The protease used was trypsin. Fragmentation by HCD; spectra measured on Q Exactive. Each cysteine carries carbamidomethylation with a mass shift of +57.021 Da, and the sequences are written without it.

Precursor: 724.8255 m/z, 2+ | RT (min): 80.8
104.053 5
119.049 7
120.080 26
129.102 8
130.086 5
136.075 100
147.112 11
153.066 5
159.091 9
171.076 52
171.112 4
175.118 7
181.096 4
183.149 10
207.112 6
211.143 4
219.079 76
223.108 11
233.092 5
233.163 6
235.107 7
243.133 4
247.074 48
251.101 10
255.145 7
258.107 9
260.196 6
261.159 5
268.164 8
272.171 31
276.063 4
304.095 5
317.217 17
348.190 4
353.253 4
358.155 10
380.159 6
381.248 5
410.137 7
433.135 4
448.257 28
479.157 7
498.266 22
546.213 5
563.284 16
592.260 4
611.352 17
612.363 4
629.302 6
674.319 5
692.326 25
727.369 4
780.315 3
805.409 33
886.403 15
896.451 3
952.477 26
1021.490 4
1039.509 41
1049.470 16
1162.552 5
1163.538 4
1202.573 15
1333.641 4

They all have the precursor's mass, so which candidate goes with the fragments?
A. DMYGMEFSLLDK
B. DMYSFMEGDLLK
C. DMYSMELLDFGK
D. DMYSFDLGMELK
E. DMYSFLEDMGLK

Answer: E
Matches (b and y ions) = 6 for A, 9 for B, 7 for C, 9 for D and 12 for E.

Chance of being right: 0.99
Labelled peaks: 147.112: y1, 260.196: y2, 317.217: y3, 448.257: y4, 563.284: y5, 692.326: y6, 805.409: y7, 952.477: y8, 1039.509: y9, 1202.573: y10, 247.074: b2, 410.137: b3, 129.102: y1-H2O, 130.086: y1-NH3, 674.319: y6-H2O, 1021.490: y9-H2O, 479.157: b4-H2O, 219.079: a2, 171.112: int. GL, 207.112: int. SF-CO, 223.108: int. YS-CO, 233.092: int. YS-H2O, 233.163: int. FL-CO, 235.107: int. SF, 243.133: int. LE, 251.101: int. YS, 261.159: int. FL, 304.095: int. DMG, 348.190: int. SFL, 433.135: int. EDMG, 104.053: immonium M, 120.080: immonium F, 136.075: immonium Y
Probably mixed in: SAGWNIPIGLLYCDLPEPR (3+, m/z 724.37): 175.118: y1, 272.171: y2, 498.266: y4, 611.352: y5, 629.302: b6, 886.403: y7, 1049.470: y8, 1162.552: y9